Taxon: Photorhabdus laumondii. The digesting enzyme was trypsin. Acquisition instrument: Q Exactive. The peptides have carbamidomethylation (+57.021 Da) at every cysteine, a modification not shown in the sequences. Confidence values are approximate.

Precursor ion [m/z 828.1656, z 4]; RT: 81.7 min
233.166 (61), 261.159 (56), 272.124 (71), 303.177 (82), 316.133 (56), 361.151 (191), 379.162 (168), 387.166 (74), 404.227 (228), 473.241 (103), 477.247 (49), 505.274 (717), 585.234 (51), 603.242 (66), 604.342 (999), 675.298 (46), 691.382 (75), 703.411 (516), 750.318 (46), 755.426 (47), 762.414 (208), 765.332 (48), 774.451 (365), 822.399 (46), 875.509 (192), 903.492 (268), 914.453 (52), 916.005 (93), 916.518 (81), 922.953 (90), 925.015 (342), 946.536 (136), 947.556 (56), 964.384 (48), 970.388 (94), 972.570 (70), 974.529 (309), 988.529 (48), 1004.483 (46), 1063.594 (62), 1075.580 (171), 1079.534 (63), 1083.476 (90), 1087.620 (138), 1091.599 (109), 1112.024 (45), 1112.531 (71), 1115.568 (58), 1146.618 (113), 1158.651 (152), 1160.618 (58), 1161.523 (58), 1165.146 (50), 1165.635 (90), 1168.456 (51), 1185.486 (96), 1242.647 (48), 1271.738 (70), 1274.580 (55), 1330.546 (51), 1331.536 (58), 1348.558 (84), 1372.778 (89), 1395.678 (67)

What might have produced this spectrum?
NTYPSMASEFGYIPLEHTLAIAEAVVTTQR
Confidence: 99%

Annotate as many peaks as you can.
y(5) = 604.342, y(4) = 505.274, y(6) = 703.411, y(7) = 774.451, y(17)++ = 925.015, y(9) = 974.529, y(8) = 903.492, y(3) = 404.227, b(3)-H2O = 361.151, b(3) = 379.162, y(11) = 1158.651, y(10) = 1087.620, y(20)++ = 1091.599, b(11) = 1185.486, y(17)-H2O++ = 916.005, y(21)++ isotope = 1165.635, y(13) = 1372.778, b(12) = 1348.558, y(2) = 303.177, y(17)-H2O++ isotope = 916.518, internal-PLEHTL = 691.382, internal-PSMA = 387.166, internal-AEA = 272.124, b(20)++ isotope = 1112.531, y(12) = 1271.738, internal-PSMASE = 603.242, b(12)-NH3 = 1331.536, internal-PSM = 316.133, b(11)-NH3 = 1168.456, b(12)-H2O = 1330.546, y(21)++ = 1165.146, internal-PLEH = 477.247, b(9)-NH3 = 964.384, b(7) = 765.332, y(14)++ = 755.426, b(20)++ = 1112.024